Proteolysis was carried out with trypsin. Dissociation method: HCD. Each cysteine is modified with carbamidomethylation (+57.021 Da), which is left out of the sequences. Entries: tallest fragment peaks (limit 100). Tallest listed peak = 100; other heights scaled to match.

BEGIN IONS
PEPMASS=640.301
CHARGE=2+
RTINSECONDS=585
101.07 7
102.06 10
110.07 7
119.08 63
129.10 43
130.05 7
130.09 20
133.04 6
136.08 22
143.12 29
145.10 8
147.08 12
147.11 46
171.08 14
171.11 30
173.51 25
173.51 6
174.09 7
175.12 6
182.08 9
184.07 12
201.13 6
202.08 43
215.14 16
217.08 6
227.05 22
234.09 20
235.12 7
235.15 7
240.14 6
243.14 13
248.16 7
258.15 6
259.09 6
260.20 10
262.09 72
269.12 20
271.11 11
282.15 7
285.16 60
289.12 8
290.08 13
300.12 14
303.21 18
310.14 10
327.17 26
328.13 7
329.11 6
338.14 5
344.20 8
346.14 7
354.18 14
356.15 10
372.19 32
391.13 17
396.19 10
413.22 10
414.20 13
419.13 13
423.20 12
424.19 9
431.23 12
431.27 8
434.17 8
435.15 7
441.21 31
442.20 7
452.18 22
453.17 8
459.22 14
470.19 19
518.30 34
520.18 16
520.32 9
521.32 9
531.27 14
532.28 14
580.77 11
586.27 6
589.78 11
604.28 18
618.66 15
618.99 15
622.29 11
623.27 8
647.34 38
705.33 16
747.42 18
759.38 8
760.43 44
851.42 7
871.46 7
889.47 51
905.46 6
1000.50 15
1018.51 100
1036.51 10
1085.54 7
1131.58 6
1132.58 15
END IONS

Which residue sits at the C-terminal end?
That is lysine (K).

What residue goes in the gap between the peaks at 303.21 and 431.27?
The peaks are 128.06 apart, matching glutamine (Q) with residue mass 128.06.

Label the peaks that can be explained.
147.11 [y1 +K], 303.21 [y3 +GV], 431.27 [y4 +Q], 518.30 [y5 +S], 647.34 [y6 +E], 760.43 [y7 +L], 889.47 [y8 +E], 1018.51 [y9 +E], 589.78 [y10 2+ +C], 262.09 [b2 +TC], 391.13 [b3 +E], 520.18 [b4 +E], 129.10 [y1-H2O], 130.09 [y1-NH3], 871.46 [y8-H2O], 1000.50 [y9-H2O], 580.77 [y10-H2O 2+], 234.09 [a2], 285.16 [internal-QGV], 372.19 [internal-SQGV], 419.13 [internal-CEE], 101.07 [imm(Q)], 102.06 [imm(E)], 133.04 [imm(C(cam))]

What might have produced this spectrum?
* TCEELESQGVK: 99%

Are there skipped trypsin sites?
No missed cleavages.